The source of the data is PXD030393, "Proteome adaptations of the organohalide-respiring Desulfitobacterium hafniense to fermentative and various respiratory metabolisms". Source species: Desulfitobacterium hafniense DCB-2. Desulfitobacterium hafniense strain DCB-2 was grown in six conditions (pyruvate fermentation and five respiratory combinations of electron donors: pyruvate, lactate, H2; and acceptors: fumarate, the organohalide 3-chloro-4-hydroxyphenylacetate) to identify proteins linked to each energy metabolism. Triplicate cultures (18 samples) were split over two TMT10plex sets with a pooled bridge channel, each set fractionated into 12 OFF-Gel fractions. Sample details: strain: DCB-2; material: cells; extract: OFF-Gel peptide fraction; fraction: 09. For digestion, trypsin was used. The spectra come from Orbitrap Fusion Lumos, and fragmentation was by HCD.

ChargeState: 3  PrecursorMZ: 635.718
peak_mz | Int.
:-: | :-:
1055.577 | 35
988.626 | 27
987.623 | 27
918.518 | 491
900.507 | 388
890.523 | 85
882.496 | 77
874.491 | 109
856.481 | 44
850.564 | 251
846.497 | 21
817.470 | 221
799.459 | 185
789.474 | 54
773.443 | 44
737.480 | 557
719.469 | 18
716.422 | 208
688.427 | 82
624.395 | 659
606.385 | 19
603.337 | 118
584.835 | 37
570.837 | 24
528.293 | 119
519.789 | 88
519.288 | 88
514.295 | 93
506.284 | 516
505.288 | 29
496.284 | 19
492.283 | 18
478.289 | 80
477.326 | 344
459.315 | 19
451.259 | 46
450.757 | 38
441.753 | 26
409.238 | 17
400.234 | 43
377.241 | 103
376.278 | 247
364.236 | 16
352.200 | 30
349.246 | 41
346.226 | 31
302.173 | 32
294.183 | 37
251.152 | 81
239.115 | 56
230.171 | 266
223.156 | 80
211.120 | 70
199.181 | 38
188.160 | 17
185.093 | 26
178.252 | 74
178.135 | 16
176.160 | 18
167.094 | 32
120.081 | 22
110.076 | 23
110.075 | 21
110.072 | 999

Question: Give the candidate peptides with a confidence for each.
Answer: [TMT6plex]-FEPLTTHLIFTK[TMT6plex]
Estimated confidence: secure
Competing matches: none

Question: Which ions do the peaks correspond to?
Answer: [(110.07, "imm H"), (120.08, "imm F"), (211.12, "int. TH-CO"), (223.16, "int. HL-CO"), (230.17, "cleaved tag"), (239.12, "int. TH"), (251.15, "int. HL"), (349.25, "a1"), (352.20, "int. THL"), (364.24, "int. HLI"), (376.28, "y1"), (377.24, "b1"), (459.32, "y2-H2O"), (477.33, "y2"), (478.29, "a2"), (506.28, "b2"), (519.29, "b7-H2O++"), (519.79, "b7-H2O++ isotope"), (528.29, "b7++"), (584.84, "b8++"), (603.34, "b3"), (606.39, "y3-H2O"), (624.40, "y3"), (688.43, "a4"), (716.42, "b4"), (719.47, "y4-H2O"), (737.48, "y4"), (789.47, "a5"), (799.46, "b5-H2O"), (817.47, "b5"), (850.56, "y5"), (890.52, "a6"), (900.51, "b6-H2O"), (918.52, "b6"), (987.62, "y6"), (988.63, "y6 isotope"), (1055.58, "b7")]

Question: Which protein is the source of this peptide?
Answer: Flagellar biosynthesis protein FlhF (Dhaf_4133, B8FTQ0), residues 347 to 358.

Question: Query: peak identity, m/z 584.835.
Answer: The peak at m/z 584.835 belongs to b8++, i.e. the first 8 residues (FEPLTTHL), charge 2+.

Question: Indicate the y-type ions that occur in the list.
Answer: y1, y2, y3, y4, y5 and y6.